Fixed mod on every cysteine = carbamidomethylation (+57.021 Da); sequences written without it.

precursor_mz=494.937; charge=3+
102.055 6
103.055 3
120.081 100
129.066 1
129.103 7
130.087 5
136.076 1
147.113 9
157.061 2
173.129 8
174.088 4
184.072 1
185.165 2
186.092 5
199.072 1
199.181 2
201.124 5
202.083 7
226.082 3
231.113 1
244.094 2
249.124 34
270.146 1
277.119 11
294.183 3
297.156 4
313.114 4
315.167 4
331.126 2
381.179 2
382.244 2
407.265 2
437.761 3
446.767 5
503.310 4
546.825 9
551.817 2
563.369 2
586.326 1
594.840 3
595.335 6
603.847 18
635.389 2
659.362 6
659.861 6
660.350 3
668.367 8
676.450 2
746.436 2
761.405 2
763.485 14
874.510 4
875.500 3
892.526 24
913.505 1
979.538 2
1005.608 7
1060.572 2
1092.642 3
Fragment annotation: 147.113: y1, 294.183: y2, 407.265: y3, 563.369: y4, 676.450: y5, 763.485: y6, 382.244: y6 2+, 892.526: y7, 446.767: y7 2+, 1005.608: y8, 503.310: y8 2+, 1092.642: y9, 546.825: y9 2+, 603.847: y10 2+, 668.367: y11 2+, 277.119: b2, 129.103: y1-H2O, 130.087: y1-NH3, 874.510: y7-H2O, 875.500: y7-NH3, 437.761: y7-H2O 2+, 594.840: y10-H2O 2+, 595.335: y10-NH3 2+, 659.362: y11-H2O 2+, 659.861: y11-NH3 2+, 249.124: a2, 173.129: SI-CO internal, 174.088: NS-CO internal, 184.072: NS-H2O internal, 201.124: SI internal, 202.083: NS internal, 226.082: EN-H2O internal, 244.094: EN internal, 297.156: NSI-H2O internal, 313.114: ENS-H2O internal, 315.167: NSI internal, 331.126: ENS internal, 102.055: immonium E, 120.081: immonium F
Putative peptide: FENSIESLRLFK
Probability: 0.99
Explained intensity: 90% | Bonds covered: 11 of 11 | From protein: Serine beta-lactamase-like protein LACTB, mitochondrial (LACTB, P83111) | Protein's organism: Homo sapiens

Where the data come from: Derived from Homo sapiens. Recorded for this sample: method: Q Exactive, LC-MS/MS. The sample was digested using trypsin. The fragments were produced by HCD.